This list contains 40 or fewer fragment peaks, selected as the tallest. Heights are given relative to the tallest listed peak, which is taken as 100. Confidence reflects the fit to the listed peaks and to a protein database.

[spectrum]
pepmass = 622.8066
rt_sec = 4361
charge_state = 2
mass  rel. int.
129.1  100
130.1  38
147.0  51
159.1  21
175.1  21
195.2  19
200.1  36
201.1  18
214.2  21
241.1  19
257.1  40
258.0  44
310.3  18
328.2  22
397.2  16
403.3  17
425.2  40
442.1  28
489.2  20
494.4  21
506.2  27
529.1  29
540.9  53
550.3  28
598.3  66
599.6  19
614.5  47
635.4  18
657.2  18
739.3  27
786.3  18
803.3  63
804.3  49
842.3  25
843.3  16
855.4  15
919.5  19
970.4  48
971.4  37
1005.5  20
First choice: KAQNPAECKQQ
ID confidence: 0.99
Chemical formula: C50H85N17O18S
Share of listed intensity explained: 52%
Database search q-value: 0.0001
Order taken from the database: K1-A2, P5-A6
Interpreted peaks: 129.1 [y1-H2O], 147.0 [y1], 200.1 [b2], 257.1 [y2-H2O], 310.3 [b3-H2O], 328.2 [b3], 403.3 [y3], 425.2 [b4-NH3], 442.1 [b4], 489.2 [y4-NH3], 506.2 [y4], 635.4 [y5], 739.3 [b7], 786.3 [y7-NH3], 803.3 [y7], 842.3 [b8], 843.3 [b8+i], 970.4 [b9], 971.4 [b9+i]

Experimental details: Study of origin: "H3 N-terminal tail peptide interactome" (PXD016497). The biological material was derived from Xenopus laevis. Conditions of this sample: material: egg extract; extract: biotinylated H3.3 N-terminal tail peptide pull-down, streptavidin beads. The digestion used trypsin. Fragmentation: HCD; instrument: Orbitrap Fusion. Low-resolution MS/MS; allow 0.5 m/z on fragment masses.